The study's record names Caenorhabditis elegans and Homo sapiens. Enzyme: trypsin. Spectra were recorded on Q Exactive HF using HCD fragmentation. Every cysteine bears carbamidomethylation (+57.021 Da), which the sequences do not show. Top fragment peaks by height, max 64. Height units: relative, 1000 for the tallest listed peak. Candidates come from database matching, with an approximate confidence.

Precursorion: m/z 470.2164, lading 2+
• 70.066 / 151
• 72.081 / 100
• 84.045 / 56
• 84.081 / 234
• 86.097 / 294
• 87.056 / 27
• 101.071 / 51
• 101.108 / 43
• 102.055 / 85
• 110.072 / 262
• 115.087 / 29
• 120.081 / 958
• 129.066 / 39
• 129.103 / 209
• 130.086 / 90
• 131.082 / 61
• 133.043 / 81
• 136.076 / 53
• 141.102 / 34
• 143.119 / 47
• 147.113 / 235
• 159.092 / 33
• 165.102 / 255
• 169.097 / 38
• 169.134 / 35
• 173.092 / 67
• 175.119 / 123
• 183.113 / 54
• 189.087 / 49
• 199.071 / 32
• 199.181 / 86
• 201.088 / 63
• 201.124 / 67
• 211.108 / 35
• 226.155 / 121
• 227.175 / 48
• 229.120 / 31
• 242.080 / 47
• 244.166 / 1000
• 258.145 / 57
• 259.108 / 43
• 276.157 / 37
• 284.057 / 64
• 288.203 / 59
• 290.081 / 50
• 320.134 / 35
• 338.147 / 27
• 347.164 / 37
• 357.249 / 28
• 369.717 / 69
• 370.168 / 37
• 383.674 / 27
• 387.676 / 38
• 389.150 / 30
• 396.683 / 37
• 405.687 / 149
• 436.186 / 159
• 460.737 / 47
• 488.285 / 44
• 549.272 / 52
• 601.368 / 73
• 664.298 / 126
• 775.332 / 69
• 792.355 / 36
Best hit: FQDICEK, probability 0.99
Elemental formula: C40H62N10O14S; Calculated monoisotopic mass: 938.4168 Da; Explained intensity: 45%; Cleavages seen: 6 of 6; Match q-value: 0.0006; From protein: Probable phytanoyl-CoA dioxygenase (ZK550.6, O62515); Organism: Caenorhabditis elegans
Assignments: 147.113 y(1), 276.157 y(2), 436.186 y(3), 549.272 y(4), 664.298 y(5), 792.355 y(6), 396.683 y(6)++, 129.103 y(1)-H2O, 130.086 y(1)-NH3, 258.145 y(2)-H2O, 775.332 y(6)-NH3, 387.676 y(6)-H2O++, 259.108 b(2)-NH3, 389.150 int(DIC), 84.045 E-H2O immonium, 84.081 K-NH3 immonium, 86.097 L/I immonium, 101.071 Q immonium, 101.108 K immonium, 102.055 E immonium, 120.081 F immonium, 133.043 C(cam) immonium